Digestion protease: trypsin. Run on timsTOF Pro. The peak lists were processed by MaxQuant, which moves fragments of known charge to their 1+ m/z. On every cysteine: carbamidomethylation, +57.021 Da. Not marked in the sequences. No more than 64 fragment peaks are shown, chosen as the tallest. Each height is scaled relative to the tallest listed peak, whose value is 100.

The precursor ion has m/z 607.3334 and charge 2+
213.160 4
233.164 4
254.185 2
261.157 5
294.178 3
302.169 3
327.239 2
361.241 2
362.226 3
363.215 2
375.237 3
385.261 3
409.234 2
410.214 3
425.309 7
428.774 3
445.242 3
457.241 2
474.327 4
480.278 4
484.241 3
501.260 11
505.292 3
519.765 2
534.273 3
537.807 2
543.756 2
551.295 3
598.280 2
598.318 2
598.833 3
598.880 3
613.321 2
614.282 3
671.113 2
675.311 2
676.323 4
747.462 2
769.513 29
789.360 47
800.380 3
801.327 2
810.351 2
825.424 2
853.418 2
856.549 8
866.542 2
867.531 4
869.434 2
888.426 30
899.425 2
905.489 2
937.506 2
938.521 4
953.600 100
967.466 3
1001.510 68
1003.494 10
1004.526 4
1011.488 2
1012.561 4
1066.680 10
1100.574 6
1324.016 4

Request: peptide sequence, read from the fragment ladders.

The precursor's neutral mass is 1212.652 Da, given m/z 607.3334 and charge 2+.

y ladder, read from the C-terminal end, beginning with water plus a proton (19.018):
y2 294.178: +275.160 = tentatively F + K, order unknown
y3 457.241: +163.063 = Y
y5 675.311: +218.070 = tentatively A + M(+15.99), or M + S, order unknown
y6 789.360: +114.049 = N
y7 888.426: +99.066 = V
y8 1001.510: +113.084 = L/I
y9 1100.574: +99.064 = V
MH+ minus the last y ion: 113.09 = L/I

Here is the b series, read from the N-terminus and starting from a proton (1.007):
b2 213.160: +212.153 = tentatively L/I + V, order unknown
b4 425.309: +212.149 = tentatively L/I + V, order unknown

So far the sequence reads LVLVN[gap 218.070]Y[gap 275.160], with masses in place of the unread parts. Leu and Ile weigh the same, so both are written L.

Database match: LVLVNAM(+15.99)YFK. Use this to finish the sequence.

AM(+15.99) accounts for the 218.070 gap (calc. 218.073).
FK accounts for the 275.160 gap (calc. 275.163).
Calculated mass 1212.658 Da; observed 1212.652 Da.

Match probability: 99%
Assignments: 213.160 = b2 | 294.178 = y2 | 425.309 = b4 | 457.241 = y3 | 501.260 = y8(2+) | 598.833 = precursor-NH3(2+) | 675.311 = y5 | 789.360 = y6 | 888.426 = y7 | 937.506 = y8-CH4SO | 1001.510 = y8 | 1100.574 = y9